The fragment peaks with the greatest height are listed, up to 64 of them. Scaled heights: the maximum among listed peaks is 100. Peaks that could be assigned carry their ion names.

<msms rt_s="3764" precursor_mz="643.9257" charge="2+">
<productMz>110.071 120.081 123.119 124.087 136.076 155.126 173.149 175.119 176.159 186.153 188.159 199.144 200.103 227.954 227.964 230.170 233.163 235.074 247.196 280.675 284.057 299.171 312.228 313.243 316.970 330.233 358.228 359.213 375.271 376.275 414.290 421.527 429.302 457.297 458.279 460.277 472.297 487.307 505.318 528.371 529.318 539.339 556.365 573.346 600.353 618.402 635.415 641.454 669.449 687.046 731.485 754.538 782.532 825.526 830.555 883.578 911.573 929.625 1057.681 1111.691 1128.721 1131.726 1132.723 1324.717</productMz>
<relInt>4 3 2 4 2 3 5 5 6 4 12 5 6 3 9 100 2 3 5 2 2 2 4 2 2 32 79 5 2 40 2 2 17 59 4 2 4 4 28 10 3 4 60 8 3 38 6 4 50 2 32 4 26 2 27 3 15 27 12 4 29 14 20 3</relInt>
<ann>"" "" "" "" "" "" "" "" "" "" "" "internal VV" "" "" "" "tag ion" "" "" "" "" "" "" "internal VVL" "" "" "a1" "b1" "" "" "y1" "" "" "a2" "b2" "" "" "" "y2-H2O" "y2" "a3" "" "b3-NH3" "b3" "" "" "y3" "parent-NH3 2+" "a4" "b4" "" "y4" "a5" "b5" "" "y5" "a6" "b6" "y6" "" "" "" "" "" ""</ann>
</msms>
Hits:
* (tmt)-QVVLLEK(tmt), 99%
Elemental formula: C54[13C]8H109N11[15N]2O15
Theoretical neutral mass: 1285.8375 Da
Intensity explained: 76%
Protein match: Insulin-degrading enzyme (Ide, P22817)
Location: 611-617
Species: Drosophila melanogaster
Measured neutral mass: 1285.837 Da

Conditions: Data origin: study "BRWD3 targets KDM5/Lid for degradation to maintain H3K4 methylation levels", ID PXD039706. This one is from Drosophila melanogaster. Recorded for this sample: material: embryos; time: 18-24 h after egg laying; extract: anti-HA immunoprecipitation; mixed conditions: BRWD3-HA IP and Oregon-R control IP, 3 replicates each. The protease used was trypsin. Fragment spectra were generated by HCD and measured on Orbitrap Fusion.